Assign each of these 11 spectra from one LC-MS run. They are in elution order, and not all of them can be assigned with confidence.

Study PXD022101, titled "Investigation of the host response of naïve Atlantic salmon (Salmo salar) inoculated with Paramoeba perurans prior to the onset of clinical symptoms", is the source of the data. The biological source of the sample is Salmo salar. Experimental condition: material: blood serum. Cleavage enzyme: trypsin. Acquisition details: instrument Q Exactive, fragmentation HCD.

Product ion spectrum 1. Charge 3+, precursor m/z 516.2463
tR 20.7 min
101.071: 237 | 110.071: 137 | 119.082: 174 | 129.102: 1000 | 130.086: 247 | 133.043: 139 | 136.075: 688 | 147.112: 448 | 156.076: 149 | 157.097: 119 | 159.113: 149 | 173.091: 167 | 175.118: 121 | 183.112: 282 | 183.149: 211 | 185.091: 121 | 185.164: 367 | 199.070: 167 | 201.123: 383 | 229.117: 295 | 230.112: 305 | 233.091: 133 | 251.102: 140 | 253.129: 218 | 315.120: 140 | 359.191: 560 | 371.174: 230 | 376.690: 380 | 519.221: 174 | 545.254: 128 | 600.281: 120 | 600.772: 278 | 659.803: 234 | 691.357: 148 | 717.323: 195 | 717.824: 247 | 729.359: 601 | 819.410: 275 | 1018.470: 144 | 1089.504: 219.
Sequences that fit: no peptide assigned

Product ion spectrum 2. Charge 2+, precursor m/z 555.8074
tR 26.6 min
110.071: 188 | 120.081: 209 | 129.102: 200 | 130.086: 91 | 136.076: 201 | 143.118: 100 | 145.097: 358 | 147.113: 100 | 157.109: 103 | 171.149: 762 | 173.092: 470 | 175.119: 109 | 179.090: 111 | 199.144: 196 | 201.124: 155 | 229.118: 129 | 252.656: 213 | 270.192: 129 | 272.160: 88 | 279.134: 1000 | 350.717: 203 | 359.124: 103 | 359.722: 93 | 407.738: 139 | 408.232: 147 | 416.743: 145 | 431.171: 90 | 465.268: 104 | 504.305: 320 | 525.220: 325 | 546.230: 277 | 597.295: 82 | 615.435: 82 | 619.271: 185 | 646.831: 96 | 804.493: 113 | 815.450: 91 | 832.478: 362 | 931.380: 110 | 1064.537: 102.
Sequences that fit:
  RLPHLTNPY (confidence 98%)
Modified residues: none | Intensity explained: 41% | Cleavages seen: 5 of 8 | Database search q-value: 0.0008
Fragment annotation:
279.13: y2
832.48: b7
504.31: b4
252.66: b4++
350.72: b6-H2O++
136.08: Y immonium
110.07: H immonium
408.23: b7-NH3++
416.74: b7++
407.74: b7-H2O++
270.19: b2
465.27: b8++
359.72: b6++
815.45: b7-NH3

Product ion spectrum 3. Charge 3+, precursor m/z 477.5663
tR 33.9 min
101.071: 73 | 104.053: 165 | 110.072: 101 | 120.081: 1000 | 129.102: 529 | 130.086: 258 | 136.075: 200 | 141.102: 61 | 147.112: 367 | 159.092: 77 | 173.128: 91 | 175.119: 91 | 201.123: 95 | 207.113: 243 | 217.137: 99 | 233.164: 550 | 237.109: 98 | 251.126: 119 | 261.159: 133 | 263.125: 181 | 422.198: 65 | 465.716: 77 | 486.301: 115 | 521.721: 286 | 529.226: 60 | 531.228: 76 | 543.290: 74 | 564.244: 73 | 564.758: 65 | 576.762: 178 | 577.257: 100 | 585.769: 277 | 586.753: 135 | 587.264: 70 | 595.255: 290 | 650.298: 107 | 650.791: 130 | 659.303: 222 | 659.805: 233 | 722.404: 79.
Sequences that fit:
  LFLSVEGSSPTQK, carrying a calcium ion in place of two protons (+37.947 Da) at an undetermined site (confidence 40%)
Fragment annotation:
120.08: F immonium
233.16: a2
129.10: y1-H2O
147.11: y1
585.77: y11++
130.09: y1-NH3
659.81: y12++ isotope
659.30: y12++
576.76: y11-H2O++
261.16: b2
650.79: y12-NH3++
650.30: y12-H2O++
577.26: y11-NH3++
201.12: internal LS
173.13: internal LS-CO
101.07: Q immonium
529.23: y10++

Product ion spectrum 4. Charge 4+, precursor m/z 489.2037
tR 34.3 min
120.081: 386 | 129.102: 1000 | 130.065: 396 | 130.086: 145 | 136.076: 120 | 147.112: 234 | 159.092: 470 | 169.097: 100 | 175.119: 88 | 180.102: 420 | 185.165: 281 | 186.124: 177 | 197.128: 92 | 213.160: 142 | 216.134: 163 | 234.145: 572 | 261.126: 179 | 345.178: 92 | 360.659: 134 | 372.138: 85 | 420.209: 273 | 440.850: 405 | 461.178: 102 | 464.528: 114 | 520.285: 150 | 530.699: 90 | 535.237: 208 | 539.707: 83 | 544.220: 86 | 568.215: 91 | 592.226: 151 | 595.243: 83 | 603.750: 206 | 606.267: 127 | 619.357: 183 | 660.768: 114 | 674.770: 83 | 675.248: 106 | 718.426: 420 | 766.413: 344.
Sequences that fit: no confident match

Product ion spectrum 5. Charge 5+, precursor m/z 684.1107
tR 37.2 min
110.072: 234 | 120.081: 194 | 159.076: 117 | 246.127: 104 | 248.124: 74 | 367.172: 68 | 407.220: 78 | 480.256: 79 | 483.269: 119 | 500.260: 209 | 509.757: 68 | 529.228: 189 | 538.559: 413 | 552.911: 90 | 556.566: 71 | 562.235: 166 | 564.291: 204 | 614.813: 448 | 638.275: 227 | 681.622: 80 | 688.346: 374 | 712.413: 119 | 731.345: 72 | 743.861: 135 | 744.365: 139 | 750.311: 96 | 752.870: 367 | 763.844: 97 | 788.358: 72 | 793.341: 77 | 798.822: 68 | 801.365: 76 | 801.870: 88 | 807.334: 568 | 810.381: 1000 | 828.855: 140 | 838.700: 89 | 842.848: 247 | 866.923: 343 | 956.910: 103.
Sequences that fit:
  TGAHLVSTHNAEENNALDEFTQWSSRPNPR and a calcium ion in place of two protons (+37.947 Da), position not fixed by the fragments (confidence 90%)
From protein: Lectin (LOC106597314, A0A1S3QVR5) | Protein's organism: Salmo salar
Fragment annotation:
810.38: y13++
807.33: b15++
614.81: y10++
538.56: b15+++
688.35: y11++
752.87: y12++
866.92: y14++
842.85: b16++
110.07: H immonium
638.28: b18+++
500.26: y8++
564.29: y9++
120.08: F immonium
562.24: b16+++
744.37: y12-H2O++ isotope
743.86: y12-H2O++
483.27: y4
159.08: b2
956.91: b18++
750.31: b14++
801.87: y13-NH3++
480.26: b5
407.22: y7++
509.76: b10++
798.82: b15-NH3++
367.17: b4

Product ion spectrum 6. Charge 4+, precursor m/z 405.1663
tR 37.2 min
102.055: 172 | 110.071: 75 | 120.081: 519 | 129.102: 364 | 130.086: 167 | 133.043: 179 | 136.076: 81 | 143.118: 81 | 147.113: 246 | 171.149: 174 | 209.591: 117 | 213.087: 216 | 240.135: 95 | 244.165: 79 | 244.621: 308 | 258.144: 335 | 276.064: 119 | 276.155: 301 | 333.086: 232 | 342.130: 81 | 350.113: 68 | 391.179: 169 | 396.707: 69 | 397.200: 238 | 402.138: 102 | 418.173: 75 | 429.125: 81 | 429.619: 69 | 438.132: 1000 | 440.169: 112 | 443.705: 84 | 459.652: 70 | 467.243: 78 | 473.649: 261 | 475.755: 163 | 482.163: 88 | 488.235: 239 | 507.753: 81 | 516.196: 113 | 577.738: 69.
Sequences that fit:
  C[+57.0215]DGIEFDAIAPDEK with a calcium ion in place of two protons (+37.947 Da); the site is not settled (confidence 40%)
Fragment annotation:
120.08: F immonium
129.10: y1-H2O
258.14: y2-H2O
244.62: y4++
276.16: y2
147.11: y1
488.24: y4
333.09: b3
213.09: internal PD
133.04: a1
102.06: E immonium
391.18: y3
130.09: y1-NH3
276.06: b2
440.17: y8-NH3++
342.13: internal PDE
577.74: y10-H2O++

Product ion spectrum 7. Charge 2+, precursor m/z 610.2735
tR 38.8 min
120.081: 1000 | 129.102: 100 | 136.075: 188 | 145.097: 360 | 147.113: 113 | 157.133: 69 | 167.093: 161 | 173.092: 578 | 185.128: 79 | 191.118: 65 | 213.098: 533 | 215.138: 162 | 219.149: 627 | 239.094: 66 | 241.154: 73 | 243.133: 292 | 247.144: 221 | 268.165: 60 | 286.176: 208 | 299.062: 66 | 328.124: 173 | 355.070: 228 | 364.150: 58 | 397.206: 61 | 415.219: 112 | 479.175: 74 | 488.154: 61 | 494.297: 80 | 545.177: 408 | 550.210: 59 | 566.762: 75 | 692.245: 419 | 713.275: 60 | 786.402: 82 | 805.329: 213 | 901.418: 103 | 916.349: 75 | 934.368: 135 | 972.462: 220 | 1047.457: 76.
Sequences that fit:
  TALELFGC[+57.0215]DH[+57.0215] (confidence 75%)
Fragment annotation:
120.08: F immonium
173.09: b2
213.10: y1
692.25: y5
545.18: y4
145.10: a2
243.13: internal LE
805.33: y6
286.18: b3
328.12: y2
215.14: internal LE-CO
934.37: y7
415.22: b4
185.13: internal AL
1047.46: y8
157.13: internal AL-CO
397.21: b4-H2O
488.15: y3
268.17: b3-H2O

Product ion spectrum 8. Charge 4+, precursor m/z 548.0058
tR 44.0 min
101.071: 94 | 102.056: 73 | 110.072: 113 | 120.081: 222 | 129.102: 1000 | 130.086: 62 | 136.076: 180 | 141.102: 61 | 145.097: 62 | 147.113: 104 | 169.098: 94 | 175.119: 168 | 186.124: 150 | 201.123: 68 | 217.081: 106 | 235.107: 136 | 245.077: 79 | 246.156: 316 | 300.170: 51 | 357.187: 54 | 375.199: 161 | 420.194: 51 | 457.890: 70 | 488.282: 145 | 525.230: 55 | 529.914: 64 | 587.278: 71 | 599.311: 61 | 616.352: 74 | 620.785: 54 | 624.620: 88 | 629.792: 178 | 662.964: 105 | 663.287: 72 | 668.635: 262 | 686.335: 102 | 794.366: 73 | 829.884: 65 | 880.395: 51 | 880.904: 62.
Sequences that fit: no confident match

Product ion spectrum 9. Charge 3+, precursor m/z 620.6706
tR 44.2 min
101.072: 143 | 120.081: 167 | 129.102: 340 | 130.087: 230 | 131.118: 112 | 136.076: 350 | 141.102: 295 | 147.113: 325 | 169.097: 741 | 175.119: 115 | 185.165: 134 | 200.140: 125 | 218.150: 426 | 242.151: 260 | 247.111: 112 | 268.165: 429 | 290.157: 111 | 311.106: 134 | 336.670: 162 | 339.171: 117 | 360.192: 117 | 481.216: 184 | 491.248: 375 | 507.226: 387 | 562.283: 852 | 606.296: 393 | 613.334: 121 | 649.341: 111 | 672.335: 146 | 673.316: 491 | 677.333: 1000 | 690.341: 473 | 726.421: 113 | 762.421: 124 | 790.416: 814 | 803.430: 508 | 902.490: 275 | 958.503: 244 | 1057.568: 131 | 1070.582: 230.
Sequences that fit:
  PVYM[+15.9949]VAIPAVIQAGSEAK (confidence 98%)
Modified residues: oxidation on M4 | Intensity explained: 92% | Cleavages seen: 12 of 17 | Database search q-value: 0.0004
Fragment annotation:
677.33: b6
562.28: y6
790.42: b7
169.10: internal PA
803.43: y8
673.32: y7-NH3
690.34: y7
268.17: internal PAV
218.15: y2
606.30: b5
507.23: b4
491.25: y5
136.08: Y immonium
129.10: y1-H2O
147.11: y1
141.10: internal PA-CO
902.49: y9
242.15: internal IQ
958.50: b9
1070.58: y11
130.09: y1-NH3
336.67: y7-H2O++
672.34: y7-H2O
101.07: Q immonium
311.11: internal YM[+15.9949]
1057.57: b10
200.14: y2-H2O
762.42: a7
613.33: b6-CH4SO
360.19: b3
726.42: b7-CH4SO
247.11: internal M[+15.9949]V
649.34: a6

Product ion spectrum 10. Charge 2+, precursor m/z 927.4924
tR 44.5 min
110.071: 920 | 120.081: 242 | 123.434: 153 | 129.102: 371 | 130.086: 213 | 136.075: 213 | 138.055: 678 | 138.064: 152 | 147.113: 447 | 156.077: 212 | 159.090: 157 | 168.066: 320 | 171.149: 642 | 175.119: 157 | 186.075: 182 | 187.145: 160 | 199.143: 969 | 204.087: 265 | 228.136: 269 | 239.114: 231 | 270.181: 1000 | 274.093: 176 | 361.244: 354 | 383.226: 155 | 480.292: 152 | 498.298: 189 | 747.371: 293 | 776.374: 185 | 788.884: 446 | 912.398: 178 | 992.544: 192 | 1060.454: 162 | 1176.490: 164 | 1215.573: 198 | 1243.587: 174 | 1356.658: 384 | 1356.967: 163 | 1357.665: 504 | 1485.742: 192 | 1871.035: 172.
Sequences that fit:
  VVAVQYDDFALIHTIK with a sodium ion in place of a proton (+21.982 Da) (unlocalised) (confidence 90%)
Fragment annotation:
270.18: b3
199.14: b2
110.07: H immonium
171.15: a2
1357.67: y11
147.11: y1
788.88: b14-H2O++
1356.66: b12
129.10: y1-H2O
361.24: y3
747.37: b13++
228.14: internal VQ
120.08: F immonium
239.11: internal HT
130.09: y1-NH3
136.08: Y immonium
1485.74: y12
498.30: y4
912.40: b8
1243.59: b11
480.29: y4-H2O

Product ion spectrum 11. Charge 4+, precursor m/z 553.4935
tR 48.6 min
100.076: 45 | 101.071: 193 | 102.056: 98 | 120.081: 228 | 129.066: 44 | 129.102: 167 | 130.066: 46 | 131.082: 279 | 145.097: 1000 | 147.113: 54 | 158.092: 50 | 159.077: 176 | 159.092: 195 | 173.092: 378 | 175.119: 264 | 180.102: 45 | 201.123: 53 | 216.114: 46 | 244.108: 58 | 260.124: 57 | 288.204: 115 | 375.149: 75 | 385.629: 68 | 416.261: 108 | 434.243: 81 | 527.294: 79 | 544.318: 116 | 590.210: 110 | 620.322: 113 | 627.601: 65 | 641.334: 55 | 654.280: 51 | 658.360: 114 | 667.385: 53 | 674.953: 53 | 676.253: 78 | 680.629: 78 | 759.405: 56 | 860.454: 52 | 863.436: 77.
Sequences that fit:
  TASATDIEDFFDTTNQQIR and a calcium ion in place of two protons (+37.947 Da), position not fixed by the fragments (confidence 90%)
From protein: Complement C4 (LOC106573398, A0ABM3EVL7) | Protein's organism: Salmo salar
Fragment annotation:
145.10: a2
173.09: b2
131.08: internal AS-CO
175.12: y1
120.08: F immonium
101.07: Q immonium
159.08: internal AS
544.32: y4
288.20: y2
658.36: y5
416.26: y3
102.06: E immonium
527.29: y4-NH3
375.15: internal SATD
260.12: b3
759.41: y6
641.33: y5-NH3
860.45: y7
654.28: y10++
158.09: y1-NH3